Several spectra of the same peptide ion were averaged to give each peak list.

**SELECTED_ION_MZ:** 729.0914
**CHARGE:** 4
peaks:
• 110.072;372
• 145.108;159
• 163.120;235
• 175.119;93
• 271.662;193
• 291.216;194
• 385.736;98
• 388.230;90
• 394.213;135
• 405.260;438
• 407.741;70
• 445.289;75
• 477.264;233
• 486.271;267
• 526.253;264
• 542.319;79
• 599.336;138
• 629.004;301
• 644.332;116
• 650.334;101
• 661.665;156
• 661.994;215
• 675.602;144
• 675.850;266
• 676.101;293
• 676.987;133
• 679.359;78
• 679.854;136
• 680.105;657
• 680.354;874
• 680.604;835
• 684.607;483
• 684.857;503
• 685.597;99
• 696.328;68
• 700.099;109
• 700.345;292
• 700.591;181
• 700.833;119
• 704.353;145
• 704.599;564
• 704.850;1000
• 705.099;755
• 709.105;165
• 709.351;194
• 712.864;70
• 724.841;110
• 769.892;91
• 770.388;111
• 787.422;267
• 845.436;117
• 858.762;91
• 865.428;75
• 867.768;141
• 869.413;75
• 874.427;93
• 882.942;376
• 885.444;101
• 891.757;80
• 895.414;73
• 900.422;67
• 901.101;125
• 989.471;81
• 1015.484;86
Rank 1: [iTRAQ4plex]-MLRRS[Phospho]NS[Phospho]PENK[iTRAQ4plex]YSDSTGHNK[iTRAQ4plex], 0.98
Chemical formula: C106[13C]9H191N36[15N]3O43P2S
Calculated mass: 2912.3367 Da
Cleavages seen: 9 of 19
From protein: WW domain-containing adapter protein with coiled-coil (Wac, Q924H7)
Taxon: Mus musculus
Peaks accounted for: 110.072 is imm. H, 145.108 is cleaved tag, 271.662 is y3++, 291.216 is y1, 385.736 is b5-H3PO4++, 388.230 is y2-NH3, 394.213 is y6++, 405.260 is y2, 526.253 is b7-H3PO4++, 542.319 is y3, 599.336 is y4, 679.359 is int(ENK[iTRAQ4plex]Y), 696.328 is b10-H3PO4++, 704.353 is y10-NH3++, 704.599 is p-H3PO4++++, 704.850 is p-H3PO4++++ isotope, 705.099 is p-H3PO4++++ 2nd isotope, 712.864 is y10++, 724.841 is p-NH3++++, 769.892 is y11++, 770.388 is y6-NH3, 787.422 is y6, 874.427 is y13-NH3++, 882.942 is y13++, 989.471 is y8

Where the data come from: Sample origin: Mus musculus. Fragmented using HCD.